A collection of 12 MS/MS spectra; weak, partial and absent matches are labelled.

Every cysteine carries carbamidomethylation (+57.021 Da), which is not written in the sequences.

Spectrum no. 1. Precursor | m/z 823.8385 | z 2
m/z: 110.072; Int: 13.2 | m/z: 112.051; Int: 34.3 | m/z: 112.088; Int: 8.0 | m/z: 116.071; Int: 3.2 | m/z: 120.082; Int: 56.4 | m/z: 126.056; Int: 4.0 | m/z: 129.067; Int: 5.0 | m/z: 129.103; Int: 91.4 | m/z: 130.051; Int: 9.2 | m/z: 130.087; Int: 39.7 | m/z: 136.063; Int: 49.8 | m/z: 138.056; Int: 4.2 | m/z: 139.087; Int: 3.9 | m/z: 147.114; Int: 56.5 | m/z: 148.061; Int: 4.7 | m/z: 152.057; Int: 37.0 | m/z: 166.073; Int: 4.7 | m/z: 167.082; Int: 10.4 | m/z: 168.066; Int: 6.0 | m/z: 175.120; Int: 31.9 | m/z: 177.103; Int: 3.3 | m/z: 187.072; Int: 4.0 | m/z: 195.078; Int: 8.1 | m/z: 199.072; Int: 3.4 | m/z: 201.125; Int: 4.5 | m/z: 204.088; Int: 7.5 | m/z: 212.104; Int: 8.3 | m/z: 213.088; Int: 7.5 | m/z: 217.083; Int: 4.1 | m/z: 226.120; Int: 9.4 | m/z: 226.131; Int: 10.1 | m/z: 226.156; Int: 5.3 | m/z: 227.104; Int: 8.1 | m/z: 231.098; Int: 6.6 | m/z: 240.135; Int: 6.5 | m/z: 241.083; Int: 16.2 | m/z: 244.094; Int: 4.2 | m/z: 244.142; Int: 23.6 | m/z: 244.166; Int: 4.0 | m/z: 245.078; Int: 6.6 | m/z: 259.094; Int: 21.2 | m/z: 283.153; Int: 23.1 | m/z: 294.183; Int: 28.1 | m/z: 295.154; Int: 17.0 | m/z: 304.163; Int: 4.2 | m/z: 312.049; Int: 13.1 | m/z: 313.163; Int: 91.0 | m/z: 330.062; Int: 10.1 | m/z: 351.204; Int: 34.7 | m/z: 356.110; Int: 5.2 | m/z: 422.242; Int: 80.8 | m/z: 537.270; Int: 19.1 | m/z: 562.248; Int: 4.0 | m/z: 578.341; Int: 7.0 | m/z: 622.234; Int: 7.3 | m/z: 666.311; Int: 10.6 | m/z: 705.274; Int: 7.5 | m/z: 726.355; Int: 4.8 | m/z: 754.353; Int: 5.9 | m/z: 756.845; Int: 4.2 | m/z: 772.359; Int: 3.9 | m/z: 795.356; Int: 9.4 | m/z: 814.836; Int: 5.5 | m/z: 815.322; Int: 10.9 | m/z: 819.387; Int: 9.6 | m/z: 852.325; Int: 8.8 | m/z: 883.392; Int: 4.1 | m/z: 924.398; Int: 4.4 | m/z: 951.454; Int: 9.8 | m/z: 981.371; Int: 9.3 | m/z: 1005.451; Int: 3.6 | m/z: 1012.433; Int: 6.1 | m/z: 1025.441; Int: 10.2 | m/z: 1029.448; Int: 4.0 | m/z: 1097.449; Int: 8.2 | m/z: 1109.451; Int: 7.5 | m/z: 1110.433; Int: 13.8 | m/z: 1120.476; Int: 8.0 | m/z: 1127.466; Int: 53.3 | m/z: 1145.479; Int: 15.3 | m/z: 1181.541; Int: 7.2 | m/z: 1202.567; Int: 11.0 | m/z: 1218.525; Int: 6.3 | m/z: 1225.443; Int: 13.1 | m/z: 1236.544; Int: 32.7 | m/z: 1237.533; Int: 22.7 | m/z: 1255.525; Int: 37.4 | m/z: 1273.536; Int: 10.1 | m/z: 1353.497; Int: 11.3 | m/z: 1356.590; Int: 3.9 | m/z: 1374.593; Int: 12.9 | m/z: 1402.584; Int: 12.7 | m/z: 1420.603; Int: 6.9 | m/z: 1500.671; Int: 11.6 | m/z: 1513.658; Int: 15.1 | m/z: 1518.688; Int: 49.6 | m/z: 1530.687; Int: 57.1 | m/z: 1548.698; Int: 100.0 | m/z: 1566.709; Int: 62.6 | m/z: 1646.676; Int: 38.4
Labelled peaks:
m/z 147.114: y(1)
m/z 294.183: y(2)
m/z 351.204: y(3)
m/z 422.242: y(4)
m/z 537.270: y(5)
m/z 666.311: y(6)
m/z 795.356: y(7)
m/z 924.398: y(8)
m/z 1025.441: y(9)
m/z 1236.544: y(11)
m/z 244.142: b(2)
m/z 622.234: b(5)
m/z 852.325: b(7)
m/z 981.371: b(8)
m/z 1225.443: b(10)
m/z 1353.497: b(12)
m/z 129.103: y(1)-H2O
m/z 130.087: y(1)-NH3
m/z 1218.525: y(11)-H2O
m/z 226.131: b(2)-H2O
m/z 313.163: b(3)-H3PO4
m/z 705.274: b(6)-H2O
m/z 754.353: b(7)-H3PO4
m/z 883.392: b(8)-H3PO4
m/z 1012.433: b(9)-H3PO4
m/z 1127.466: b(10)-H3PO4
m/z 1255.525: b(12)-H3PO4
m/z 1402.584: b(13)-H3PO4
m/z 814.836: parent-H2O²⁺
m/z 815.322: parent-NH3²⁺
m/z 1646.676: parent
m/z 129.067: internal AG
m/z 187.072: internal DA
m/z 212.104: internal PN
m/z 213.088: internal TE-H2O
m/z 217.083: internal ED-CO
m/z 231.098: internal TE
m/z 241.083: internal EE-H2O
m/z 244.094: internal DAG
m/z 245.078: internal ED
m/z 259.094: internal EE
m/z 112.088: imm. R-NH3
m/z 120.082: imm. F
Top hit: RSS[+79.9663]PNTEEEDAGFK (prob. 95%)

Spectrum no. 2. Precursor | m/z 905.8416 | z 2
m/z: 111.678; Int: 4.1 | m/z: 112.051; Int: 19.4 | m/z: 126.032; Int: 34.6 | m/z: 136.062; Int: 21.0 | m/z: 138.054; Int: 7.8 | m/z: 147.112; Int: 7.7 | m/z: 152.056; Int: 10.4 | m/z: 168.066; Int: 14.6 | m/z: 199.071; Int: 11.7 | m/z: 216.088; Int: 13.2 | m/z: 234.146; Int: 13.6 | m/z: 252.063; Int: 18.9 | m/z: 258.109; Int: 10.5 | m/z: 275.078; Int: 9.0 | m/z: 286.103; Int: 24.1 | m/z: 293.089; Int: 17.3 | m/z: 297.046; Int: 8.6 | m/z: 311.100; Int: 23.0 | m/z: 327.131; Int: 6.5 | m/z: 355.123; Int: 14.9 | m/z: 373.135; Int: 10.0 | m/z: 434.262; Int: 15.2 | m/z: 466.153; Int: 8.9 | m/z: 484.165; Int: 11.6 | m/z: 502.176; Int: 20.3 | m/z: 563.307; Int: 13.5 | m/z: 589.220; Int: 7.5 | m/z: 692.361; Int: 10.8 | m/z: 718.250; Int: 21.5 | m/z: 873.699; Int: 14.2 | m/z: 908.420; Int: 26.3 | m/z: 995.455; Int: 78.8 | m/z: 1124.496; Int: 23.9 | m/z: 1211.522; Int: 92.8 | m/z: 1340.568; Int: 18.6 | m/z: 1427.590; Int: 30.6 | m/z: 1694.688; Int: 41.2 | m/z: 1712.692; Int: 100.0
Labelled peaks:
m/z 147.112: y(1)
m/z 234.146: y(2)
m/z 434.262: y(4)
m/z 563.307: y(5)
m/z 908.420: y(8)
m/z 995.455: y(9)
m/z 1124.496: y(10)
m/z 1211.522: y(11)
m/z 1340.568: y(12)
m/z 1427.590: y(13)
m/z 297.046: b(2)
m/z 199.071: b(2)-H3PO4
m/z 286.103: b(3)-H3PO4
m/z 373.135: b(4)-H3PO4
m/z 502.176: b(5)-H3PO4
m/z 589.220: b(6)-H3PO4
m/z 718.250: b(7)-H3PO4
Top hit: DT[+79.9663]SSESESSEEESLSK (prob. 85%); alternatively DTS[+79.9663]SESESSEEESLSK (prob. 10%)
The peaks do not settle the modification site.

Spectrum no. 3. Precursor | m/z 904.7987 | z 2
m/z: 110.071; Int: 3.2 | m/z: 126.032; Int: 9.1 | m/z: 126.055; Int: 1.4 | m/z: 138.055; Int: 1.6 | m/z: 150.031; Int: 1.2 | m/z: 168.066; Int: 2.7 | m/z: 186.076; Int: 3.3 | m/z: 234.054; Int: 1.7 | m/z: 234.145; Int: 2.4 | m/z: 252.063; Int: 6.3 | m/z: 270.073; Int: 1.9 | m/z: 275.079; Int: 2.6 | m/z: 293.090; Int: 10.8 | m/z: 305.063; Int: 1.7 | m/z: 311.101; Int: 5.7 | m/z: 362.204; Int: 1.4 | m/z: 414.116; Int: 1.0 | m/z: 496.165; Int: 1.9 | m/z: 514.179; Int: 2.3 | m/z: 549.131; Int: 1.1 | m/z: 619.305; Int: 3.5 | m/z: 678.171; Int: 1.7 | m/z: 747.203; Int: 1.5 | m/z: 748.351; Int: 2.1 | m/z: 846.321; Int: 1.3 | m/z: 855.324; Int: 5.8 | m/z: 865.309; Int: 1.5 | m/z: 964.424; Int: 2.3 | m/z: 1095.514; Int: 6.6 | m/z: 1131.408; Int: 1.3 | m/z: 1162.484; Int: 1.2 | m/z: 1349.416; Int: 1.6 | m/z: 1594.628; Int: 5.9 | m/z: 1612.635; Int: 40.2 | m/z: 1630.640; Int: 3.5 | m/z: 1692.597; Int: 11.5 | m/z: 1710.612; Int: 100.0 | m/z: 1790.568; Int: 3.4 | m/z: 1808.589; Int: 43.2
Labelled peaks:
m/z 234.145: y(2)
m/z 362.204: y(3)
m/z 619.305: y(6)
m/z 748.351: y(7)
m/z 964.424: y(9)
m/z 1131.408: y(10)
m/z 305.063: b(2)
m/z 549.131: b(4)
m/z 678.171: b(5)
m/z 1162.484: y(11)-H3PO4
m/z 747.203: b(6)-H3PO4
m/z 1349.416: b(12)-H3PO4
m/z 1808.589: parent
m/z 110.071: imm. H
Top hit: HS[+79.9663]DEES[+79.9663]SEEGAEQSK (prob. 85%)

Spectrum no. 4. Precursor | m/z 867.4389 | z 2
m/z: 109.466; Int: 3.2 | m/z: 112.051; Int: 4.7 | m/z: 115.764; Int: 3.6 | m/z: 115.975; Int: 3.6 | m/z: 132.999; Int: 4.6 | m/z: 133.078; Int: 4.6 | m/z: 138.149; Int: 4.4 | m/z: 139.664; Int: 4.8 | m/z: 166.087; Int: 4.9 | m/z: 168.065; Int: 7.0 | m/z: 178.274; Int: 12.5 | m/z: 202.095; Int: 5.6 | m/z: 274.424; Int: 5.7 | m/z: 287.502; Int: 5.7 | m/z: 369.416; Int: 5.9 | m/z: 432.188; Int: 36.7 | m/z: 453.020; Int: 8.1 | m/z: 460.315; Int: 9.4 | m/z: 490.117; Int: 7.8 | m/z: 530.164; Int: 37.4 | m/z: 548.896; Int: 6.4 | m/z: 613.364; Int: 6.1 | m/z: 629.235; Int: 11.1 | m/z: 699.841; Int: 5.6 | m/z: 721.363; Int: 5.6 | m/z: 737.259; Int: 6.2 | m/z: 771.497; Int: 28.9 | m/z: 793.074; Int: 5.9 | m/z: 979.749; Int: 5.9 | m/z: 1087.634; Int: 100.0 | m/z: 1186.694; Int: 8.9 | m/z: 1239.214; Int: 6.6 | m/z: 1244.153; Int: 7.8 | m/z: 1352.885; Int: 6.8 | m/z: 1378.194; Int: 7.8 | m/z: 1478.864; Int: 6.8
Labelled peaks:
m/z 460.315: y(4)
m/z 771.497: y(7)
m/z 1087.634: y(10)
m/z 1186.694: y(11)
m/z 530.164: b(5)-H2O
m/z 629.235: b(6)-H2O
Top hit: [-17.0265]-QAS[+79.9663]PTVSTQPTITLVK (prob. 90%)

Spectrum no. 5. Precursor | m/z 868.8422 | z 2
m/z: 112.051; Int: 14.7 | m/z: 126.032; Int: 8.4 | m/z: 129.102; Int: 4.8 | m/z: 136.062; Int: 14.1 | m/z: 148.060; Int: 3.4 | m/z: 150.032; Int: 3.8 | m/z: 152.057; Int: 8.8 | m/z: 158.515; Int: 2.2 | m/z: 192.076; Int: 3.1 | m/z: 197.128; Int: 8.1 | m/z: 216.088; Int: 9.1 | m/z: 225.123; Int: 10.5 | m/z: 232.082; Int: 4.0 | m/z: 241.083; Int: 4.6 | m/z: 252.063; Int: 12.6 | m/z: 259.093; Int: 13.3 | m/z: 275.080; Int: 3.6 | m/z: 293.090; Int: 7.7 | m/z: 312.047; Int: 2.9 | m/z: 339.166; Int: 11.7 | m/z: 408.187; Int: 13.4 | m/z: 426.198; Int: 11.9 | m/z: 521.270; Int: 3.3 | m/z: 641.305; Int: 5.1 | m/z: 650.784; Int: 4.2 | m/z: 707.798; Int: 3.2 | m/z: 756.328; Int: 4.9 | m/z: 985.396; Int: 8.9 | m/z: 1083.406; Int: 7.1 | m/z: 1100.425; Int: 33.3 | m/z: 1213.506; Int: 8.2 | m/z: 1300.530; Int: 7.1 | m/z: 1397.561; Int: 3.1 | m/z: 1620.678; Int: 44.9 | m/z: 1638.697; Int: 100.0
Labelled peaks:
m/z 641.305: y(5)
m/z 756.328: y(6)
m/z 985.396: y(8)
m/z 1100.425: y(9)
m/z 1213.506: y(10)
m/z 1300.530: y(11)
m/z 650.784: y(11)²⁺
m/z 707.798: y(12)²⁺
m/z 129.102: y(1)-H2O
m/z 1083.406: y(9)-NH3
m/z 1397.561: y(12)-NH3
m/z 225.123: b(2)-H3PO4
m/z 339.166: b(3)-H3PO4
m/z 426.198: b(4)-H3PO4
Top hit: [+42.0106]-S[+79.9663]LNSLDNDDHENNK (prob. 99%)

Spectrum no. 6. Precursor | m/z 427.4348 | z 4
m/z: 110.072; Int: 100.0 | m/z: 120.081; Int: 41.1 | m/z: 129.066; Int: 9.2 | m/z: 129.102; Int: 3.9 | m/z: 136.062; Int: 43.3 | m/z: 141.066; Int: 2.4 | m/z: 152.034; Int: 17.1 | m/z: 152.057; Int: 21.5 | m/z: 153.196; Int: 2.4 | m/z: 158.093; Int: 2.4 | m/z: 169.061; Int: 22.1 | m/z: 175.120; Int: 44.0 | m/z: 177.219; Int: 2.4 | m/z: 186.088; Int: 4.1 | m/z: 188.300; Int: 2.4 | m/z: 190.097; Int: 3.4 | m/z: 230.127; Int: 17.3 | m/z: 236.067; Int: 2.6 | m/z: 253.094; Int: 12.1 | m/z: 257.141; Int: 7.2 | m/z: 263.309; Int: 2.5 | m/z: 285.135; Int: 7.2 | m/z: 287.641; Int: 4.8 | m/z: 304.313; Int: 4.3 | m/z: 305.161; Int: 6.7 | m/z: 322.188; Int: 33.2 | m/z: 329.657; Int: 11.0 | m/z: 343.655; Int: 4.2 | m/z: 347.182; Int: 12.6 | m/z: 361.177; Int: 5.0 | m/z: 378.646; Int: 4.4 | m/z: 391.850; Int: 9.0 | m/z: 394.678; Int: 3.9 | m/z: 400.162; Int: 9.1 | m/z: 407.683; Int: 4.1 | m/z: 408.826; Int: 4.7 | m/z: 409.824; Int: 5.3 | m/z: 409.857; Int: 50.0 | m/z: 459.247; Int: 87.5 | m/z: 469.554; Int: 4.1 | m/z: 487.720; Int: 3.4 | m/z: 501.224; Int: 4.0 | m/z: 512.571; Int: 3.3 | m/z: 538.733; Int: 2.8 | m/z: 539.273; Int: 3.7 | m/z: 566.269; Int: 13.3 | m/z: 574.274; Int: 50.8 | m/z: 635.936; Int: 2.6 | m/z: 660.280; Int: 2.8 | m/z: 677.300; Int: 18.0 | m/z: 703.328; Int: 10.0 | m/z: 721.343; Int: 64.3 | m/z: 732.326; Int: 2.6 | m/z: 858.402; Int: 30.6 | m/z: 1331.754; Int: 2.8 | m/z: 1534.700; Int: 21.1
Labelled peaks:
m/z 175.120: y(1)
m/z 322.188: y(2)
m/z 459.247: y(3)
m/z 230.127: y(3)²⁺
m/z 574.274: y(4)
m/z 287.641: y(4)²⁺
m/z 721.343: y(5)
m/z 361.177: y(5)²⁺
m/z 858.402: y(6)
m/z 186.088: b(2)
m/z 305.161: y(2)-NH3
m/z 703.328: y(5)-H2O
m/z 169.061: b(2)-NH3
m/z 539.273: b(5)-H3PO4
m/z 158.093: a(2)
m/z 253.094: internal DH
m/z 257.141: internal HF-CO
m/z 285.135: internal HF
m/z 400.162: internal DHF
m/z 110.072: imm. H
m/z 120.081: imm. F
Top hit: GQQRS[+79.9663]PDHFDHFR (prob. 99%)

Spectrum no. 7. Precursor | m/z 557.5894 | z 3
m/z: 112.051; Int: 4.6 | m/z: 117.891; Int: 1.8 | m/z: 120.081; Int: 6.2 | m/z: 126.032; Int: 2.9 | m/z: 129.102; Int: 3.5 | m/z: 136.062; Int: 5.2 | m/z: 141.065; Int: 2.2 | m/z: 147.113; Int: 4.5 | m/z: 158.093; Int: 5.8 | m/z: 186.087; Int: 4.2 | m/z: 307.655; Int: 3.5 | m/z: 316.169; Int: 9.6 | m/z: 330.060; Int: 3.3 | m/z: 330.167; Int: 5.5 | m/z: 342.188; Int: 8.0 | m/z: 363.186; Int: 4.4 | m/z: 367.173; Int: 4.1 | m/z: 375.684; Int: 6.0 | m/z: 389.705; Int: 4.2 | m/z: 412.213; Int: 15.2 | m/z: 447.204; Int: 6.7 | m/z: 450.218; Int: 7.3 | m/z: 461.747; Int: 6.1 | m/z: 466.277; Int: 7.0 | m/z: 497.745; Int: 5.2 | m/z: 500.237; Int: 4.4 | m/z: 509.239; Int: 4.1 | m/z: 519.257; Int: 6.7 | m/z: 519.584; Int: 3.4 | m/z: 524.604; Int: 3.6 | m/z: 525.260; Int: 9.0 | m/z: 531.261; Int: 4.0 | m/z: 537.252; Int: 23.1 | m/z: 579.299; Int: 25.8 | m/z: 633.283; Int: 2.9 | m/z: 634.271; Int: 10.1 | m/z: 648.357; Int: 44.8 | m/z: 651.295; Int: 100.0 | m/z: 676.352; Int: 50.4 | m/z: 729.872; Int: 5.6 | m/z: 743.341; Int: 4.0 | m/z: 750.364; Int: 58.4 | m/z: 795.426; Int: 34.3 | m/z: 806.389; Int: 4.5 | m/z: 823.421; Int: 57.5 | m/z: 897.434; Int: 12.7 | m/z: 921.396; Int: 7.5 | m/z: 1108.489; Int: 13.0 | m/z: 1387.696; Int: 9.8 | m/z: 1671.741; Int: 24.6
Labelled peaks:
m/z 147.113: y(1)
m/z 363.186: y(3)
m/z 450.218: y(4)
m/z 537.252: y(5)
m/z 651.295: y(6)
m/z 750.364: y(7)
m/z 375.684: y(7)²⁺
m/z 897.434: y(8)
m/z 497.745: y(9)²⁺
m/z 743.341: y(13)²⁺
m/z 186.087: b(2)
m/z 342.188: b(3)
m/z 921.396: b(8)
m/z 129.102: y(1)-H2O
m/z 633.283: y(6)-H2O
m/z 634.271: y(6)-NH3
m/z 367.173: y(7)-NH3²⁺
m/z 1387.696: y(13)-H3PO4
m/z 729.872: y(14)-H3PO4²⁺
m/z 579.299: b(6)-H3PO4
m/z 676.352: b(7)-H3PO4
m/z 823.421: b(8)-H3PO4
m/z 412.213: b(8)-H3PO4²⁺
m/z 461.747: b(9)-H3PO4²⁺
m/z 158.093: a(2)
m/z 120.081: imm. F
Top hit: NARPAS[+79.9663]PFVNSSTDK (prob. 99%)

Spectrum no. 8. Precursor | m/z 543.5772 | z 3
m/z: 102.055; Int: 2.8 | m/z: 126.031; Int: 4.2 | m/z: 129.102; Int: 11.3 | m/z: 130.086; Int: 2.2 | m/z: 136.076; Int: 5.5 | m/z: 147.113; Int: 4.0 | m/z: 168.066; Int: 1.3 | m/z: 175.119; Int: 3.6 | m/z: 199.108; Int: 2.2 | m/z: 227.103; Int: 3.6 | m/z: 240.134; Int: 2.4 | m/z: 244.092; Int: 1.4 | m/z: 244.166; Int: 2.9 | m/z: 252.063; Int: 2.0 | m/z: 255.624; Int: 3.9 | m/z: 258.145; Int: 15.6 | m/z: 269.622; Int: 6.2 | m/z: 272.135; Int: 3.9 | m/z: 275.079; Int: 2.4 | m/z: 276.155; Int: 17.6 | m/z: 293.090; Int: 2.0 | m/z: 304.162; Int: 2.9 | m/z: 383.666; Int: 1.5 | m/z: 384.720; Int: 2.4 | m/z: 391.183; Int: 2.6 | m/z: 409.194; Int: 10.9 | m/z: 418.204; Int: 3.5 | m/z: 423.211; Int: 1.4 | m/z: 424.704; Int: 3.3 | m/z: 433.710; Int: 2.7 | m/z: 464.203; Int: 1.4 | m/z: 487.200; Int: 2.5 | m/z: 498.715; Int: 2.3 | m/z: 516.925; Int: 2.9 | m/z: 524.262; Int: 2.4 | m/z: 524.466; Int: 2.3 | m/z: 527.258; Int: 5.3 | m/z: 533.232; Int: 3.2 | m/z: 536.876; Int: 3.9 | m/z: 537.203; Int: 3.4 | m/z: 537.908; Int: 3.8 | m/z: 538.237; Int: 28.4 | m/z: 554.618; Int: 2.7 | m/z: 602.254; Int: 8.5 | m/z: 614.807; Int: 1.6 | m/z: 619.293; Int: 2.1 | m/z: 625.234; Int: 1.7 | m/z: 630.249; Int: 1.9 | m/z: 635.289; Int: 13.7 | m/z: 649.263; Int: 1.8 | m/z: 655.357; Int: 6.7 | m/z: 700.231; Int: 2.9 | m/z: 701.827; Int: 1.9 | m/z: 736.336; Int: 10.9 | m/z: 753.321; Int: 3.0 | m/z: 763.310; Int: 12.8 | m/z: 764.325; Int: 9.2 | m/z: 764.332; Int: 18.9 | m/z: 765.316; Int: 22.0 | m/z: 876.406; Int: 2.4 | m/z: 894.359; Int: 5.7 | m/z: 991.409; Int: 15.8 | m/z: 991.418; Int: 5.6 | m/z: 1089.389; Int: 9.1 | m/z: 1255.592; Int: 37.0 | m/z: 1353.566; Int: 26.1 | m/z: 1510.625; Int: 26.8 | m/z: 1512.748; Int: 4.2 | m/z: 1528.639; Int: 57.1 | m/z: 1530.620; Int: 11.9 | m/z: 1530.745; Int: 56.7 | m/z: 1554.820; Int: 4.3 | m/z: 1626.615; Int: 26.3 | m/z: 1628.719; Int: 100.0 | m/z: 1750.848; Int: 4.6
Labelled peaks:
m/z 147.113: y(1)
m/z 276.155: y(2)
m/z 391.183: y(3)
m/z 649.263: y(5)
m/z 763.310: y(6)
m/z 625.234: b(5)
m/z 433.710: b(7)²⁺
m/z 1353.566: b(11)
m/z 129.102: y(1)-H2O
m/z 130.086: y(1)-NH3
m/z 258.145: y(2)-H2O
m/z 527.258: b(5)-H3PO4
m/z 655.357: b(6)-H3PO4
m/z 384.720: b(7)-H3PO4²⁺
m/z 424.704: b(7)-H2O²⁺
m/z 1255.592: b(11)-H3PO4
m/z 1628.719: parent
m/z 102.055: imm. E
Top hit: RSVS[+79.9663]DKINEEDEK (prob. 50%); alternatively RS[+79.9663]VSDKINEEDEK (prob. 45%)
The peaks do not settle the modification site.

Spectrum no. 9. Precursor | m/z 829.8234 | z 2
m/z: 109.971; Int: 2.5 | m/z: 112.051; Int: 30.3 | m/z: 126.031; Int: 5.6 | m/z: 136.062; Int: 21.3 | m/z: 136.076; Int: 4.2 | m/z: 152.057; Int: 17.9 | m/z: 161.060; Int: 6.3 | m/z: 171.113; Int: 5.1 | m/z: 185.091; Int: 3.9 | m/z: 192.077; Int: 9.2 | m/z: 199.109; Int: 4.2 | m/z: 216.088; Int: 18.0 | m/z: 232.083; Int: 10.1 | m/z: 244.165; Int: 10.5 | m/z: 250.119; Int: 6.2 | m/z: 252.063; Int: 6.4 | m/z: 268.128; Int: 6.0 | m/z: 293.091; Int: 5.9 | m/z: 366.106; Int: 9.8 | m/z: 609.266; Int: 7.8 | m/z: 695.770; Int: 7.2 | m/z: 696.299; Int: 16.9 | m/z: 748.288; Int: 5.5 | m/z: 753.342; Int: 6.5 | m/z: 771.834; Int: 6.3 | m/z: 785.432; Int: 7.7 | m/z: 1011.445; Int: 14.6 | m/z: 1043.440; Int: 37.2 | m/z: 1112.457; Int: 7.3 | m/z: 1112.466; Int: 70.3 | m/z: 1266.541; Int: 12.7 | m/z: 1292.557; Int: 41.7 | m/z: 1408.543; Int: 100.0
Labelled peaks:
m/z 244.165: y(2)
m/z 609.266: y(5)
m/z 696.299: y(6)
m/z 1043.440: y(9)
m/z 1408.543: y(12)
m/z 748.288: y(13)²⁺
m/z 1112.466: y(10)-H3PO4
m/z 695.770: y(12)-H2O²⁺
m/z 171.113: internal PT-CO
m/z 185.091: internal SP
m/z 199.109: internal PT
m/z 366.106: internal PTS[+79.9663]
m/z 136.076: imm. Y
Top hit: YSPTS[+79.9663]PSYSPTS[+79.9663]PK (prob. 80%); alternatively YSPTS[+79.9663]PSYSPT[+79.9663]SPK (prob. 10%)
The peaks do not settle the modification site.

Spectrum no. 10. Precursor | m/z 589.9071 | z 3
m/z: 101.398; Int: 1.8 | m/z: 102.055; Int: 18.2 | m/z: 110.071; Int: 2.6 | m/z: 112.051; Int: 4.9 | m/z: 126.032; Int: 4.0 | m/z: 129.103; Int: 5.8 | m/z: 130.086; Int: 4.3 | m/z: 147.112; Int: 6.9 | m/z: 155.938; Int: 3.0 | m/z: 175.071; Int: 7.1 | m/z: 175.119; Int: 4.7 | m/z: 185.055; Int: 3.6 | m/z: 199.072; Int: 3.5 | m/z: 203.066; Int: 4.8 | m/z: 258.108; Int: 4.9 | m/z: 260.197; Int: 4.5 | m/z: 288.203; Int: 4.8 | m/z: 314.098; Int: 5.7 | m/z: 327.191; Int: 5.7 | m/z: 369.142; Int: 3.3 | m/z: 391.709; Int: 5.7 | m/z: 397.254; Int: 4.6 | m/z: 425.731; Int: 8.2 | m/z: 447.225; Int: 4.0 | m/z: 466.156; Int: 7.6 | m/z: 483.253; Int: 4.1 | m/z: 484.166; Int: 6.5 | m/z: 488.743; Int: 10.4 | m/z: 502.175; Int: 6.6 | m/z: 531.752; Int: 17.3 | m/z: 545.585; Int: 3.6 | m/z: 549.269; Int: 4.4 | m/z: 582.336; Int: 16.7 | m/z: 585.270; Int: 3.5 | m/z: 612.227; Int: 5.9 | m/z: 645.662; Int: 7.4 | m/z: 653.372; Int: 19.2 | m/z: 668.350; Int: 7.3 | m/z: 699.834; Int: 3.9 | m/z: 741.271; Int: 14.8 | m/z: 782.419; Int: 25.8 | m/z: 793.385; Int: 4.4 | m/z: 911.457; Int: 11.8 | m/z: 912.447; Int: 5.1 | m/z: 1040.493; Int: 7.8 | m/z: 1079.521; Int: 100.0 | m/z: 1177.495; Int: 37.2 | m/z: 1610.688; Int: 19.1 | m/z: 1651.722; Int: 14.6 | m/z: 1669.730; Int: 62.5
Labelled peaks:
m/z 147.112: y(1)
m/z 260.197: y(2)
m/z 397.254: y(3)
m/z 582.336: y(5)
m/z 653.372: y(6)
m/z 327.191: y(6)²⁺
m/z 782.419: y(7)
m/z 391.709: y(7)²⁺
m/z 911.457: y(8)
m/z 1040.493: y(9)
m/z 175.071: b(2)
m/z 129.103: y(1)-H2O
m/z 130.086: y(1)-NH3
m/z 447.225: y(8)-H2O²⁺
m/z 502.175: b(5)-H3PO4
m/z 102.055: imm. E
m/z 110.071: imm. H
Top hit: SSDT[+79.9663]EQEEEANAHLK (prob. 60%); alternatively SS[+79.9663]DTEQEEEANAHLK (prob. 20%); alternatively S[+79.9663]SDTEQEEEANAHLK (prob. 20%)
The peaks do not settle the modification site.

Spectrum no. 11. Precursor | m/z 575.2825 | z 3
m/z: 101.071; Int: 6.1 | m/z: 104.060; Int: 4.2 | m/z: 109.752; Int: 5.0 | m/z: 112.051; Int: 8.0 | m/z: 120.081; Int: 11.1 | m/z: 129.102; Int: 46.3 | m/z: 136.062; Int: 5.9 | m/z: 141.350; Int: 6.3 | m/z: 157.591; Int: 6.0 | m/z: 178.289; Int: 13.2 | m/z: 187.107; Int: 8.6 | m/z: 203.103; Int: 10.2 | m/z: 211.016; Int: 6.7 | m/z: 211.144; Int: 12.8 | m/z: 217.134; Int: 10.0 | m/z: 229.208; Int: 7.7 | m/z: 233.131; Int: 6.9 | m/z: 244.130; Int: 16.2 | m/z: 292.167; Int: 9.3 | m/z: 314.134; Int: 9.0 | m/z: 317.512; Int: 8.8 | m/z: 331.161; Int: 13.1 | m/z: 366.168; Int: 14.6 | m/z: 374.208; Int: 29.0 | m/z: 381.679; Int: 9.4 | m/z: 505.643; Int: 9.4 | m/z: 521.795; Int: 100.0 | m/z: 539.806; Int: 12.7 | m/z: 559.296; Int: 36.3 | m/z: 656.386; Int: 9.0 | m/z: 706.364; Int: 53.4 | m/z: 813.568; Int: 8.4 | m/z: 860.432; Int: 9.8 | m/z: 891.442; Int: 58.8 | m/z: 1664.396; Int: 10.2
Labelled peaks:
m/z 559.296: y(5)
m/z 706.364: y(6)
m/z 891.442: y(8)
m/z 292.167: b(2)
m/z 381.679: b(7)²⁺
m/z 101.071: imm. Q
m/z 120.081: imm. F
Top hit: YKPAGNMAGQFGNNVR (prob. 90%)

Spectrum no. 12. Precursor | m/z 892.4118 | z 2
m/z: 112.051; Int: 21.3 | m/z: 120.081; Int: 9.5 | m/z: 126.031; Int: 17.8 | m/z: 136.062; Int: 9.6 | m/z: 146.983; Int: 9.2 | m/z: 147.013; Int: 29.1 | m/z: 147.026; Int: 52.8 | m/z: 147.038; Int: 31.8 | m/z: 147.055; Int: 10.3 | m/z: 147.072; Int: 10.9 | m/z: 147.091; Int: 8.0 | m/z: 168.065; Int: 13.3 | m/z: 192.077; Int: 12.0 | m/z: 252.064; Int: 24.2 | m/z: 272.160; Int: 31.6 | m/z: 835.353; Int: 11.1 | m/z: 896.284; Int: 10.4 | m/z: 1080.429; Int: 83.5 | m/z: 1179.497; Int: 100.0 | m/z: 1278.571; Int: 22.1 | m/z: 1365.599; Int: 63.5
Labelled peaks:
m/z 1080.429: y(9)
m/z 1179.497: y(10)
m/z 1278.571: y(11)
m/z 1365.599: y(12)
m/z 272.160: b(3)
m/z 120.081: imm. F
Top hit: TGLFSVVCDSQEEANK (prob. 90%)

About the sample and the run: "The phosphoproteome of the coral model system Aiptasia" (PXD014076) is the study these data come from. Organism: Exaiptasia diaphana. Digestion protease: trypsin. The peak lists were processed by MaxQuant, which moves fragments of known charge to their 1+ m/z.